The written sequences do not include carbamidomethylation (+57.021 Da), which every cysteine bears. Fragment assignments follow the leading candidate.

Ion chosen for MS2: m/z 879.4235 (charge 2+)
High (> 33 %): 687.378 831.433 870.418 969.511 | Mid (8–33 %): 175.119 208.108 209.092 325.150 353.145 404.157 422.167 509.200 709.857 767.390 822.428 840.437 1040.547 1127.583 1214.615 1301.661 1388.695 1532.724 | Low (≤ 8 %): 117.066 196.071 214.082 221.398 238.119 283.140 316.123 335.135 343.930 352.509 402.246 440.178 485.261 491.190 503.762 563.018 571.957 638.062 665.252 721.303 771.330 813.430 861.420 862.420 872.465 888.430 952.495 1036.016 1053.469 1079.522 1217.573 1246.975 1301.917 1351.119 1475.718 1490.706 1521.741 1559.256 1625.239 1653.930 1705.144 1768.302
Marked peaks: 175.119 = y(1) | 208.108 = b(2)-H2O | 209.092 = b(2)-NH3 | 283.140 = b(3) | 353.145 = b(4)-NH3 | 402.246 = y(4) | 440.178 = b(5)-NH3 | 485.261 = y(10)^2 | 687.378 = y(7) | 771.330 = b(9)-H2O | 870.418 = parent-H2O^2 | 872.465 = y(9) | 952.495 = y(10)-NH3 | 969.511 = y(10) | 1040.547 = y(11) | 1053.469 = b(12)-H2O | 1127.583 = y(12) | 1214.615 = y(13) | 1301.661 = y(14) | 1388.695 = y(15) | 1475.718 = y(16) | 1532.724 = y(17)
Candidate: QPGSSSSSAPGQPSTGVAR (almost certain, 99%)
Mods: none
Formula: C70H116N24O29
Theoretical neutral mass: 1756.8340 Da
Backbone bonds with an ion: 12 of 18
From protein: Protein SPT2 homolog (SPTY2D1, Q68D10)
Location: 370-388
Taxon: Homo sapiens
Observed mass: 1756.832 Da
Order taken from the database: Q1-P2, G11-Q12, P13-T15, G16-A18

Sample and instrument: The biological source of the sample is Homo sapiens. Sample conditions: clinical group: histologically normal; time: adult; material: CD8+ T cells; extract: SDS-PAGE gel protein fractionation; method: gel fractionation, LTQ Orbitrap Elite; fraction: 09. Protease: trypsin. Fragmentation was carried out by HCD.